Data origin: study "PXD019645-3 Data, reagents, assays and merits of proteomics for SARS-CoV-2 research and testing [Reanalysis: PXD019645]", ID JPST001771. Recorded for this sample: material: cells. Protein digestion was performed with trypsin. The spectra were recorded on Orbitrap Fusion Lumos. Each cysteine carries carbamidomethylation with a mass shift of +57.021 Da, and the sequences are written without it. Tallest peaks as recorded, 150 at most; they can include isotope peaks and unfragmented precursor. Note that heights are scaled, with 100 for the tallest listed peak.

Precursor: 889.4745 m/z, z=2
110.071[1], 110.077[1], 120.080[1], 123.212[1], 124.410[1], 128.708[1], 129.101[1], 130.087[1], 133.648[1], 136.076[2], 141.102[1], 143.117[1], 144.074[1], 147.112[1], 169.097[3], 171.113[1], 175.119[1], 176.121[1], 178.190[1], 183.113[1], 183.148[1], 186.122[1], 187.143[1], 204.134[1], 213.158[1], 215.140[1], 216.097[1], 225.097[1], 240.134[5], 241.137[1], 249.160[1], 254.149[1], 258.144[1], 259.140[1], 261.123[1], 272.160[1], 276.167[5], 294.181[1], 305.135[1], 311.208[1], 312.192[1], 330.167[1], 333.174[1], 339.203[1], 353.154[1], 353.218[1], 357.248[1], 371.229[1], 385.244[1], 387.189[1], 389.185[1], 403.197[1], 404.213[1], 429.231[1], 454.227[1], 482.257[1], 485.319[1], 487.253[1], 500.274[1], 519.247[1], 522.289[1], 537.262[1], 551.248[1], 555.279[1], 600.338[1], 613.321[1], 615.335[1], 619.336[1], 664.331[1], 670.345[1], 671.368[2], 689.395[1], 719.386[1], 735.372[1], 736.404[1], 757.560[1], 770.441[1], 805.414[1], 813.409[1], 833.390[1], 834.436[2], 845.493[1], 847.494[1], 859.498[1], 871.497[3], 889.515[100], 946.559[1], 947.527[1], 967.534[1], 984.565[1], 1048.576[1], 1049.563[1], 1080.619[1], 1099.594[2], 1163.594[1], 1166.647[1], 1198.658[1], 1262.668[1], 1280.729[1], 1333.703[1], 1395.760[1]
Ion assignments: 147.112 is y1 | 204.134 is y2 | 333.174 is y3 | 404.213 is y4 | 551.248 is y5 | 664.331 is y6 | 735.372 is y7 | 834.436 is y8 | 947.527 is y9 | 1048.576 is y10 | 1163.594 is y11 | 1262.668 is y12 | 1333.703 is y13 | 129.101 is y1-H2O | 130.087 is y1-NH3 | 186.122 is y2-H2O | 387.189 is y4-NH3 | 487.253 is y5-CH4SO | 671.368 is y7-CH4SO | 770.441 is y8-CH4SO | 984.565 is y10-CH4SO | 1099.594 is y11-CH4SO | 1198.658 is y12-CH4SO | 259.140 is b2-H2O | 813.409 is b8-H2O | 249.160 is a2 | 136.076 is imm(Y)
Top hit: LYPAAVDTIVAIM[Oxidation]AEGK [near certain, 99%]
Modified residues: oxidation on M13
Error: +0.7 ppm
Explained intensity: 12%
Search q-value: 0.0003
Order taken from the database: L1-A4